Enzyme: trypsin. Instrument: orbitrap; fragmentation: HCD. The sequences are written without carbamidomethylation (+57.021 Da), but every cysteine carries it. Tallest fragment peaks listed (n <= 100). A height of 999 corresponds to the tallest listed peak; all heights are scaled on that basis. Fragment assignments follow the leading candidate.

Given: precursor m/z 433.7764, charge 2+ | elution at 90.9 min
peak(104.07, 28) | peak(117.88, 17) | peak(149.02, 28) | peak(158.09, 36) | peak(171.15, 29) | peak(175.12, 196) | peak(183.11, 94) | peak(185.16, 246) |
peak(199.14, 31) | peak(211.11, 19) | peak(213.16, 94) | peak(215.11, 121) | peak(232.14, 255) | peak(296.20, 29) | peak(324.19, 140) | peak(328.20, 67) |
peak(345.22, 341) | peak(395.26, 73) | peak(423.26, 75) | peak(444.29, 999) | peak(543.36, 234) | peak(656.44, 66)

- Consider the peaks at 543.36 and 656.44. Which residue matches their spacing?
  Delta = 113.08; match: leucine or isoleucine (L/I) (residue mass 113.08).

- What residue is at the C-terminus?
  Residue: arginine (R).

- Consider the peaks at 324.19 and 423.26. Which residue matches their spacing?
  Difference 99.07, in line with valine (V) (residue mass 99.07).

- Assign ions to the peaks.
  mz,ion
444.29,y4
345.22,y3
232.14,y2
185.16,int VL-28
543.36,y5
175.12,y1
324.19,b3
215.11,y2-17
213.16,int VL
183.11,a2
423.26,b4
395.26,a4
328.20,y3-17
656.44,y6
158.09,y1-17
199.14,int VV
171.15,int VV-28
296.20,a3
211.11,b2

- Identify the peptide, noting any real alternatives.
  (pyro)-QVLVVIGR
Confidence: confident